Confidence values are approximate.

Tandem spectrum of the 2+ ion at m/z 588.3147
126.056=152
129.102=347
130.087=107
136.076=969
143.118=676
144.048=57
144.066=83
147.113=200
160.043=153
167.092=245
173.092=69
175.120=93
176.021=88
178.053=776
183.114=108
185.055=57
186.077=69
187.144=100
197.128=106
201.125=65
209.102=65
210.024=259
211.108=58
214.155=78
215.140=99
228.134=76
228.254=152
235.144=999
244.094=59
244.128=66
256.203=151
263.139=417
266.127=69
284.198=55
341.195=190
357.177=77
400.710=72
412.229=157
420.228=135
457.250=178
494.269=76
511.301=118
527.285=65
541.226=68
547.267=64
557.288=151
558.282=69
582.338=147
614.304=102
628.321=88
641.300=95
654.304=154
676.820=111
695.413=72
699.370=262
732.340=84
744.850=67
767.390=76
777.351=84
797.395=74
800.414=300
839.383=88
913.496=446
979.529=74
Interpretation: YVLTAAHC(cam)IK
Posterior probability: 0.99
Alternatives: none
PTMs: carbamidomethylation on C8; Chemical formula: C53H86N14O14S; Precursor mass error: -1.7 ppm; Backbone bonds with an ion: 7 of 9; Observed mass: 1174.615 Da; Order not fixed by the main ion series: Y1-V2, C8-I9
Fragment ions: {"y1-H2O": 129.102, "y1-NH3": 130.087, "imm Y": 136.076, "y1": 147.113, "a2": 235.144, "internal-TAA": 244.128, "b2": 263.139, "y7++": 400.710, "y3": 420.228, "y8++": 457.250, "y4": 557.288, "y5": 628.321, "y6": 699.370, "y7": 800.414, "y8": 913.496}

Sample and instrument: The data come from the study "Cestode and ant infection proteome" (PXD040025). The analysed material came from Temnothorax nylanderi. Haemolymph in ammonium bicarbonate, reduced (DTT), alkylated (iodoacetamide), LysC/trypsin digested, C18 StageTip; nanoLC 50 cm C18, 90 min gradient, Orbitrap Exploris 480 Top20 DDA with HCD. Enzymatic digestion was performed using trypsin. Precursors were fragmented using HCD.